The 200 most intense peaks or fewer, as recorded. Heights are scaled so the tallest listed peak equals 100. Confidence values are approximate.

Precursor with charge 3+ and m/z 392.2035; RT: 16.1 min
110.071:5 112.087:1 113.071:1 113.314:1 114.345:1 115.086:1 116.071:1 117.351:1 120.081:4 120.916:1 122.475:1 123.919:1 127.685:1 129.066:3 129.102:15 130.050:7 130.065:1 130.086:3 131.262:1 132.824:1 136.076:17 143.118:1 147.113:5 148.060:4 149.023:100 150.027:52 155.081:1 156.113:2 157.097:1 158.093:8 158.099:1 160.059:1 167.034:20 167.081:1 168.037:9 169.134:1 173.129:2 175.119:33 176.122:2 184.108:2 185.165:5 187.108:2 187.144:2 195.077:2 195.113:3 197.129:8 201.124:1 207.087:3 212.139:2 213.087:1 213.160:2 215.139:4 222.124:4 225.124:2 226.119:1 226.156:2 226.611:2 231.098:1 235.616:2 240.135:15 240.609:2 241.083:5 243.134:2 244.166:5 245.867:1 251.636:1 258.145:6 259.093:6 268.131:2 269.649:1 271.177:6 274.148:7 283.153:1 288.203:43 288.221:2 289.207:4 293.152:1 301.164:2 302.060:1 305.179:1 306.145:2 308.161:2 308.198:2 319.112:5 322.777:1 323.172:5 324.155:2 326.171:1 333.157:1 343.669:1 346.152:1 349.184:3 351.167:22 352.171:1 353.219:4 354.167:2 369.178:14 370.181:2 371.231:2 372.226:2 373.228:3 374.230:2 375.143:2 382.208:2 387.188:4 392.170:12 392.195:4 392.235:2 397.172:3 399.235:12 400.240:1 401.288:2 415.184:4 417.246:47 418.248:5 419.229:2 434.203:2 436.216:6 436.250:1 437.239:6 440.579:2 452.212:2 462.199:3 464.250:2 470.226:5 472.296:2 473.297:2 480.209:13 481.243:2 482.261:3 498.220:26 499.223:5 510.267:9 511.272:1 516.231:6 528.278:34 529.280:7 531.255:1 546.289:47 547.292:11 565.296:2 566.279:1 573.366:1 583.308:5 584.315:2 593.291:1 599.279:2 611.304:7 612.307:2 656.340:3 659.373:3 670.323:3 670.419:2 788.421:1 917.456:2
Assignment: EKEELEEIR 99%
Mods: none | Elemental formula: C49H83N13O20 | Mass error: +0.8 ppm | Matched intensity: 42% | Bonds covered: 7 of 8 | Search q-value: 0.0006 | Protein match: RNA-binding protein 25 (RBM25, P49756) | Position in protein: 539-547 | Protein's organism: Homo sapiens | Neutral mass: 1173.589 Da
Fragment annotation:
| m/z | ion |
|---|---|
| 175.119 | y1+ |
| 288.203 | y2+ |
| 417.246 | y3+ |
| 546.289 | y4+ |
| 659.373 | y5+ |
| 788.421 | y6+ |
| 917.456 | y7+ |
| 258.145 | b2+ |
| 387.188 | b3+ |
| 516.231 | b4+ |
| 158.093 | y1-NH3+ |
| 271.177 | y2-NH3+ |
| 399.235 | y3-H2O+ |
| 528.278 | y4-H2O+ |
| 240.135 | b2-H2O+ |
| 369.178 | b3-H2O+ |
| 498.220 | b4-H2O+ |
| 611.304 | b5-H2O+ |
| 215.139 | int EL-CO |
| 225.124 | int EL-H2O |
| 231.098 | int EE-CO |
| 241.083 | int EE-H2O |
| 243.134 | int EL |
| 259.093 | int EE |
| 112.087 | immonium R-NH3 |
| 176.122 | y1+ 13C |
| 289.207 | y2+ 13C |
| 370.181 | b3-H2O+ 13C |
| 400.240 | y3-H2O+ 13C |
| 418.248 | y3+ 13C |
| 499.223 | b4-H2O+ 13C |
| 529.280 | y4-H2O+ 13C |
| 547.292 | y4+ 13C |
| 612.307 | b5-H2O+ 13C |

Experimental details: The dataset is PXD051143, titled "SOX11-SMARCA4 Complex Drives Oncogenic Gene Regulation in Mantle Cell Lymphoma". Species of origin: Homo sapiens. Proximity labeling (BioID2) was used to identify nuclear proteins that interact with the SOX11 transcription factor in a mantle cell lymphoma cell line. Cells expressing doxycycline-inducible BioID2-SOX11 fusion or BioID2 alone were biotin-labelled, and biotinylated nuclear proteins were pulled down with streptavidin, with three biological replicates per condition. The sample: strain: JVM2; material: nuclear protein extract; genotype: BioID2 only (control); treatment: doxycycline 0.1 ug/mL and biotin 50 uM; time: 24 h; extract: streptavidin pull-down of biotinylated proteins. Protease: trypsin. Instrument: Orbitrap Fusion Lumos, HCD.